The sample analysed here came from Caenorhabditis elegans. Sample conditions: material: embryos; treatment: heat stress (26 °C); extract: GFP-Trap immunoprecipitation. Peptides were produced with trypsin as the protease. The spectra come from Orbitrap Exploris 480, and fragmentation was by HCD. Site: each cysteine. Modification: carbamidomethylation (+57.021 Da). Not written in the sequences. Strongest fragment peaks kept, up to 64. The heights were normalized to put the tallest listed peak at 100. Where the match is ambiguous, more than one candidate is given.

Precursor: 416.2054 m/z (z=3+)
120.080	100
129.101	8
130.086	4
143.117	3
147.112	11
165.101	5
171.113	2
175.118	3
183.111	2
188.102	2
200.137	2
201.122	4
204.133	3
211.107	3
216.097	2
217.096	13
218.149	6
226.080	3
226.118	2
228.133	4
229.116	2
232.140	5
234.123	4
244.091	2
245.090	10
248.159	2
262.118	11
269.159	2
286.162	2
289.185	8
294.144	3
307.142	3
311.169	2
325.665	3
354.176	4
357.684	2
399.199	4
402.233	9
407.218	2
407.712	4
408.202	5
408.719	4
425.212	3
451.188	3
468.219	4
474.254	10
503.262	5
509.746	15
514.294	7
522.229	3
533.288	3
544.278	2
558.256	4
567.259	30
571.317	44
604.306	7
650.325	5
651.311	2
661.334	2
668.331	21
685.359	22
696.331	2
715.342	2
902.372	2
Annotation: 175.12: y1 | 232.14: y2 | 408.72: y7^2 | 509.75: y9^2 | 567.26: y10^2 | 229.12: b2 | 294.14: b5^2 | 558.26: y10-H2O^2 | 211.11: b2-H2O | 201.12: a2
First choice: LDSDRGEIEGR
Probability: 0.98
PTMs: none
Chemical formula: C49H83N17O21
Mass error: -0.5 ppm
Matched intensity: 15%
Bonds covered: 6 of 10
Source protein: Pyridoxal-dependent decarboxylase domain-containing protein 1 (C14H10.3, B1Q254)
Residues: 250-260
Taxon: Caenorhabditis elegans